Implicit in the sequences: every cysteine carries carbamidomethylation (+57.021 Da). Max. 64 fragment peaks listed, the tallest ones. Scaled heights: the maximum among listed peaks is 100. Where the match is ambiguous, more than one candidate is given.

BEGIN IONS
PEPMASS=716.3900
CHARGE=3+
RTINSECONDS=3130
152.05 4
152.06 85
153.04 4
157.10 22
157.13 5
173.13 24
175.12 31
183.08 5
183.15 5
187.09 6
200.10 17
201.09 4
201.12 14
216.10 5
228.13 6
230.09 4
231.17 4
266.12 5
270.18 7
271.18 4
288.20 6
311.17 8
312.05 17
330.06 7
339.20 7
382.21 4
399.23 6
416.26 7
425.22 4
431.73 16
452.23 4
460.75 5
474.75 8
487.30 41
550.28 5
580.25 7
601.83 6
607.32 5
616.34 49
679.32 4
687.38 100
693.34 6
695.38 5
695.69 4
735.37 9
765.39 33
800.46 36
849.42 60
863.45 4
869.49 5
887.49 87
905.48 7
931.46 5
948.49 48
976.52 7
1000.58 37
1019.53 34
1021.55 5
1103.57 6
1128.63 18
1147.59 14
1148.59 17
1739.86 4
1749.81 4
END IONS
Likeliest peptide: [+43.0058]-ILEAHQNVAQLSLAEAQLR
P(correct): 99%
Modified residues: carbamylation on the N-terminus
Elemental formula: C92H155N29O30
Theoretical neutral mass: 2146.1495 Da
Cleavages seen: 17 of 18
From protein: Fermitin family homolog 3 (FERMT3, Q86UX7)
Protein positions: 524-542
Species: Homo sapiens
Measured neutral mass: 2146.148 Da
Residues the ladder does not order: A4-H5
Peak assignments: [(157.10, "b1"), (173.13, "LS-CO internal"), (175.12, "y1"), (183.08, "EA-H2O internal"), (200.10, "AQ internal"), (201.09, "EA internal"), (201.12, "LS internal"), (266.12, "HQ internal"), (270.18, "b2"), (271.18, "y2-NH3"), (288.20, "y2"), (399.23, "b3"), (416.26, "y3"), (425.22, "b7(2+)"), (474.75, "b8(2+)"), (487.30, "y4"), (607.32, "b5"), (616.34, "y5"), (687.38, "y6"), (735.37, "b6"), (800.46, "y7"), (849.42, "b7"), (869.49, "y8-H2O"), (887.49, "y8"), (931.46, "b8-NH3"), (948.49, "b8"), (1000.58, "y9"), (1019.53, "b9"), (1128.63, "y10"), (1147.59, "b10"), (1148.59, "b10 isotope")]

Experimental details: Species sampled: Homo sapiens. Conditions of this sample: material: lung tissue; clinical group: lung squamous cell carcinoma tumor; method: label-free LC-MS/MS, Q Exactive, basic reversed-phase fractionation; fraction: bRPLC fraction 05. For digestion, trypsin was used. Ion dissociation was performed by HCD.